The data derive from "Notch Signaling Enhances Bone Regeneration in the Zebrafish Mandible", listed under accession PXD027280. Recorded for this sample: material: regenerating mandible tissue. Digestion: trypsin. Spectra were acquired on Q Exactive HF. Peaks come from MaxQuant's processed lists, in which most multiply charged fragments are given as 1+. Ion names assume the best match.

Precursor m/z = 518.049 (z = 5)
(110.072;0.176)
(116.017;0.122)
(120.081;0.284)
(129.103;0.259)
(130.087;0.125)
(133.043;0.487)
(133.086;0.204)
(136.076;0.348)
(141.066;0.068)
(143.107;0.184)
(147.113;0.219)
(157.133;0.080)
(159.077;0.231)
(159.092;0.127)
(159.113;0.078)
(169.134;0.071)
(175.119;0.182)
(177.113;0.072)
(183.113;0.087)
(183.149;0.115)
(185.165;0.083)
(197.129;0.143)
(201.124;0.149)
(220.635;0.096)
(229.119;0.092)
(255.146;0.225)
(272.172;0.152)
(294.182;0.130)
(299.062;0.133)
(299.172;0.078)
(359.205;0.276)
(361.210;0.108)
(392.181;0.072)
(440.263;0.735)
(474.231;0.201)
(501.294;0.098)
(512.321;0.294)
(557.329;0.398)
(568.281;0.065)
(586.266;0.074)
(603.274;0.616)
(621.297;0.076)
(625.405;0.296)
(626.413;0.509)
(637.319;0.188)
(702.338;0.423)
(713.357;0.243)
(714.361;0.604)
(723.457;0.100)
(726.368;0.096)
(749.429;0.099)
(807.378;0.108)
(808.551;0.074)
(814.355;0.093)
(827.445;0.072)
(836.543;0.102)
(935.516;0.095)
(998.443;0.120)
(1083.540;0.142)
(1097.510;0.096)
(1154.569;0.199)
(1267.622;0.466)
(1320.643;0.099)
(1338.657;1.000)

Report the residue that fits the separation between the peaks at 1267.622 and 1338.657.
Peak-to-peak difference 71.035; matches alanine (A), residue mass 71.037.

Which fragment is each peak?
y1: 175.119
y2: 272.172
y3: 359.205
y4: 474.231
y5: 603.274
y6: 702.338
b9: 998.443
b10: 1097.510
b12: 1267.622
b13: 1338.657
b14 2+: 726.368
y2-NH3: 255.146
b13-H2O: 1320.643
Imm-H: 110.072
Imm-C(cam): 133.043

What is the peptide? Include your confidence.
{"SPHSSVHEHVLGALC[+57.0215]C[+57.0215]LVEDSPR": "99%"}

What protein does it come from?
Hsp70-binding protein 1 (hspbp1, A0A8N1Z3C4), residues 256 to 278.

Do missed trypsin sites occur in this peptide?
Missed cleavages: none.

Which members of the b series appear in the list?
b9, b10, b12, b13 and b14.